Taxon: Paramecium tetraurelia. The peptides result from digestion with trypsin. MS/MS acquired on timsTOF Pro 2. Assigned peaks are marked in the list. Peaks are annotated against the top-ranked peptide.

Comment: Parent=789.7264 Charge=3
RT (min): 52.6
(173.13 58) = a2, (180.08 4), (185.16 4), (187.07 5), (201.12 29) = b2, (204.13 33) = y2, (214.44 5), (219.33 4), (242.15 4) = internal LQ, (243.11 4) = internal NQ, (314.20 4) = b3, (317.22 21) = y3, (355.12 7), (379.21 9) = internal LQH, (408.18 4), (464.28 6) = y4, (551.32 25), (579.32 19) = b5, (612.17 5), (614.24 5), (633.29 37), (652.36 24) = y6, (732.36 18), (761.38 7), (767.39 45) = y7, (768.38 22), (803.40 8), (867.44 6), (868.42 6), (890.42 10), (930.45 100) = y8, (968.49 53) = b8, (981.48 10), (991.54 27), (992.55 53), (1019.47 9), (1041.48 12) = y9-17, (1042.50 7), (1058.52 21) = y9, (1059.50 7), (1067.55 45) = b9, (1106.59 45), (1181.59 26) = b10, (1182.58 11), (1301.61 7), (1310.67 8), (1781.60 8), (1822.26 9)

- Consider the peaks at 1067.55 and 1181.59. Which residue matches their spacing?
  Difference 114.04, in line with asparagine (N) (residue mass 114.04).

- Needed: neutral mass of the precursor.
  2366.157 Da, found by subtracting 1.00728 from the m/z and multiplying the difference by 3.

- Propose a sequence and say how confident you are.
  TVLQHPEYVNQQYDTSFIGK - confident